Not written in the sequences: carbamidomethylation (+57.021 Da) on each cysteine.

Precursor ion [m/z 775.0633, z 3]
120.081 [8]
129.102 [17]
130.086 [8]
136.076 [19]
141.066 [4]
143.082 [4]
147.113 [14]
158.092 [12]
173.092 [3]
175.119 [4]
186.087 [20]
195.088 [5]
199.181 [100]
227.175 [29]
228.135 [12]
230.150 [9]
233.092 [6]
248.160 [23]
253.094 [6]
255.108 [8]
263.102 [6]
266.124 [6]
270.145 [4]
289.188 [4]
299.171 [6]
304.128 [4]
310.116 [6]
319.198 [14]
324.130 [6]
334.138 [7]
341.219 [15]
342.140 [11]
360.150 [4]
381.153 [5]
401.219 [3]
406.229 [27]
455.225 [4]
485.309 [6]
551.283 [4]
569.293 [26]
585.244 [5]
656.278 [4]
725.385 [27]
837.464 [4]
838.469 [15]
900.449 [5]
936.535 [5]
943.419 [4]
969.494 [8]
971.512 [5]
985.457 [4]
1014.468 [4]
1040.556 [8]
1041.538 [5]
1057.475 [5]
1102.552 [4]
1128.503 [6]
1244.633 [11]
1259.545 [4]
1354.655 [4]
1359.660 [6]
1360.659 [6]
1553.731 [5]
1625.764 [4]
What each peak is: y1 +K at 147.11, y2 +T at 248.16, y3 +A at 319.20, y4 +S at 406.23, y5 +Y at 569.29, y7 +GV at 725.39, y8 +L at 838.47, y12 at 1244.63, y13 +D at 1359.66, y15 +GH at 1553.73, b2 +II at 227.18, b3 +N at 341.22, y1-H2O at 129.10, y1-NH3 at 130.09, y2-H2O at 230.15, y5-H2O at 551.28, a2 at 199.18, NA-CO internal at 158.09, AT internal at 173.09, NA internal at 186.09, GH internal at 195.09, IN internal at 228.14, HD internal at 253.09, AGH internal at 266.12, INA internal at 299.17, GHD internal at 310.12, NASS internal at 360.15, AGHD internal at 381.15, MLGV internal at 401.22, imm. F at 120.08, imm. Y at 136.08, y13+i at 1360.66
Leading candidate: IINASSIAGHDGFAMLGVYSATK (confidence 0.99)
Modifications: none
Formula: C103H163N27O32S
Monoisotopic mass: 2322.1678 Da
Explained intensity: 74%
Bonds covered: 12 of 22
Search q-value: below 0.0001
Protein match: Diacetyl reductase [(S)-acetoin forming] (budC, B4F1A2)
Residues: 137-159
Order taken from the database: A4-A8, G9-H10, G12-M15, G17-V18

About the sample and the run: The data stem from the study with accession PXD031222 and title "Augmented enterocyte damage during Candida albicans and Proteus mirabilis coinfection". Species listed for the study: Candida albicans and Proteus mirabilis HI4320. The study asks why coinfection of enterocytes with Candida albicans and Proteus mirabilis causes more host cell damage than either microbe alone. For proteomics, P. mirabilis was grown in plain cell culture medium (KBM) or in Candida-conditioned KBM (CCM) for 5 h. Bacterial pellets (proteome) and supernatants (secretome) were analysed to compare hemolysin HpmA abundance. Recorded for this sample: strain: HI4320; medium: KBM cell culture medium; treatment: none (unconditioned medium); time: 5 h. Proteins were proteolysed with trypsin. Source instrument: Q Exactive HF.